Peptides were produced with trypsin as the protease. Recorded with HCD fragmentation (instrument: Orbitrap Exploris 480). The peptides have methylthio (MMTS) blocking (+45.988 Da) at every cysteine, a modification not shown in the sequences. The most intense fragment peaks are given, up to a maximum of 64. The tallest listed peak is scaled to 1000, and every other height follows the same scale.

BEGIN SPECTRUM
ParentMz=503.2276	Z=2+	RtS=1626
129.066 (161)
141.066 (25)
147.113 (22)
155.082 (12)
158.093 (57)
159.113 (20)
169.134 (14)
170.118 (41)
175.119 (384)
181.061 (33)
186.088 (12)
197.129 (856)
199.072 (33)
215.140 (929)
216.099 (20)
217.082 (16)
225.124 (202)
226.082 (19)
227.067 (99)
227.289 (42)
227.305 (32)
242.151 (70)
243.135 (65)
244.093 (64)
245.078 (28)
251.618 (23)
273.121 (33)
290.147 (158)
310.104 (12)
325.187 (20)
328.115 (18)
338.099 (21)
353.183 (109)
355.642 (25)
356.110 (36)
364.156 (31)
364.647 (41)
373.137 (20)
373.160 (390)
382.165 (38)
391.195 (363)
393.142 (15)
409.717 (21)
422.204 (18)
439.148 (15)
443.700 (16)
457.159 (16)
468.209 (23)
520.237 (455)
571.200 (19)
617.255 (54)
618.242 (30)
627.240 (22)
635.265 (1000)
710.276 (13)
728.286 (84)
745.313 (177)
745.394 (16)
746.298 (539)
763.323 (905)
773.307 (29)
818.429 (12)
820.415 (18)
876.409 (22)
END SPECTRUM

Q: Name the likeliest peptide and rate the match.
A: EIQDETDR
Estimated confidence: 99%
Runners-up: none in contention

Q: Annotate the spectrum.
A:
y1-NH3	158.093
y1	175.119
int. TD-H2O	199.072
a2	215.140
int. QD-CO	216.099
int. TD	217.082
b2-H2O	225.124
int. DE-H2O	227.067
int. IQ	242.151
b2	243.135
int. QD	244.093
int. DE	245.078
y4-H2O^2+	251.618
y2-NH3	273.121
y2	290.147
b3-H2O	353.183
int. QDE	373.137
y6-H2O^2+	373.160
y6^2+	382.165
y3	391.195
b4-H2O	468.209
y4	520.237
y5-H2O	617.255
y5-NH3	618.242
y5	635.265
y6-H2O	745.313
y6-NH3	746.298
y6	763.323
y7	876.409

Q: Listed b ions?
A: b2.

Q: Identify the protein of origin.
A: Phragmoplastin DRP1A (DRP1A, P42697), residues 106 to 113 (other genes whose proteins hold it: 4).

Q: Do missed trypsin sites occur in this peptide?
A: Zero missed sites.

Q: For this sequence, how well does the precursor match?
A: The error is -0.4 ppm relative to the theoretical m/z of 503.2278.